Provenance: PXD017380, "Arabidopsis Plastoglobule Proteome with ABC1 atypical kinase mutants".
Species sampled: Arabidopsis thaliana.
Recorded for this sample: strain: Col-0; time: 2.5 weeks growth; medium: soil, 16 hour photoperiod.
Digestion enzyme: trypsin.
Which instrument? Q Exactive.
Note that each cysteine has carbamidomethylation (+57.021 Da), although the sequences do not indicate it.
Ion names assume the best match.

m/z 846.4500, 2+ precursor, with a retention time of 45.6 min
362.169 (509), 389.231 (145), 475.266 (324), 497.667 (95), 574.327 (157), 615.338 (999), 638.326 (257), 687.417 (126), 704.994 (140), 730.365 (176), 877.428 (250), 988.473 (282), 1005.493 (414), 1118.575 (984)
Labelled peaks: 574.33 b5 | 615.34 y5 | 687.42 b6 | 730.37 y6 | 877.43 y7 | 988.47 y8-17 | 1005.49 y8 | 1118.58 y9
Ranked matches:
1. LVFDVIQFDPELEK (0.90)
PTMs: none; Molecular formula: C80H122N16O24; Cleavages seen: 5 of 13; Order taken from the database: L1-V5, P10-K14